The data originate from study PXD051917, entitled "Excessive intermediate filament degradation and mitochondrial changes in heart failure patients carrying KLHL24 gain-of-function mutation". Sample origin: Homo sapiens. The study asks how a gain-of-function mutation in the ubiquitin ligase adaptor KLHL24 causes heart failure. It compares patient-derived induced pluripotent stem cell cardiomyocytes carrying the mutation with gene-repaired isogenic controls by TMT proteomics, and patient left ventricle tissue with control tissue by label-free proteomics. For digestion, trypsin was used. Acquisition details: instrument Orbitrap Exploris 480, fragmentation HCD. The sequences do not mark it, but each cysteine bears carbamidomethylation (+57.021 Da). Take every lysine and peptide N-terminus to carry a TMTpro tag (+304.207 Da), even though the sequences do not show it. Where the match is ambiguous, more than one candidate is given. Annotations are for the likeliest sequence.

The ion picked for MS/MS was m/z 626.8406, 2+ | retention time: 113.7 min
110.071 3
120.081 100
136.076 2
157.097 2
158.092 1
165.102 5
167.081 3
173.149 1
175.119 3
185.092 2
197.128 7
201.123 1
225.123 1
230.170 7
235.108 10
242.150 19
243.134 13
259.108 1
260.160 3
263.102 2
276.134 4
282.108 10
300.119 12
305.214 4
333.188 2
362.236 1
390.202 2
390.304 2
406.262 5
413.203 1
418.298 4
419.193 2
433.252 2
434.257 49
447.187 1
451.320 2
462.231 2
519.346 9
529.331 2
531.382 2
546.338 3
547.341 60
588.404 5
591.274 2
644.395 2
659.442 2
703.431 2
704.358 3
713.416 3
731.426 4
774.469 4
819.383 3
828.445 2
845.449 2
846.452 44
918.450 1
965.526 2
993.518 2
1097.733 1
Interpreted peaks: 260.160 -> y(2) +QL | 434.257 -> b(1) +E | 547.341 -> b(2) +L | 644.395 -> b(3) +P | 731.426 -> b(4) +S | 846.452 -> b(5) +D | 993.518 -> b(6) +F | 242.150 -> y(2)-H2O | 243.134 -> y(2)-NH3 | 390.202 -> y(3)-NH3 | 591.274 -> y(5)-H2O | 529.331 -> b(2)-H2O | 713.416 -> b(4)-H2O | 828.445 -> b(5)-H2O | 406.262 -> a(1) | 519.346 -> a(2) | 703.431 -> a(4) | 965.526 -> a(6) | 157.097 -> internal PS-CO | 167.081 -> internal PS-H2O | 185.092 -> internal PS | 235.108 -> internal DF-CO | 263.102 -> internal DF | 276.134 -> internal FQ | 282.108 -> internal PSD-H2O | 300.119 -> internal PSD | 413.203 -> internal LPSD | 447.187 -> internal PSDF | 120.081 -> immonium F | 305.214 -> tag ion
Leading candidate: ELPSDFQL, 98%
Modifications: only the fixed ones; Formula: C51[13C]7H90N10[15N]2O18; Calculated mass: 1251.6672 Da; Precursor error: -0.4 ppm; Intensity explained: 83%; Cleavages seen: 6 of 7; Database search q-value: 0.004; From protein: Dual E2 ubiquitin-conjugating enzyme/E3 ubiquitin-protein ligase BIRC6 (BIRC6, Q9NR09); Protein's organism: Homo sapiens; Measured neutral mass: 1251.667 Da
Probably mixed in: ILGADTSVDLEETGR (3+), giving 175.119 -> y(1) | 333.188 -> y(3) | 462.231 -> y(4) | 531.382 -> b(2) | 588.404 -> b(3) | 659.442 -> b(4) | 704.358 -> y(6) | 774.469 -> b(5) | 819.383 -> y(7) | 918.450 -> y(8)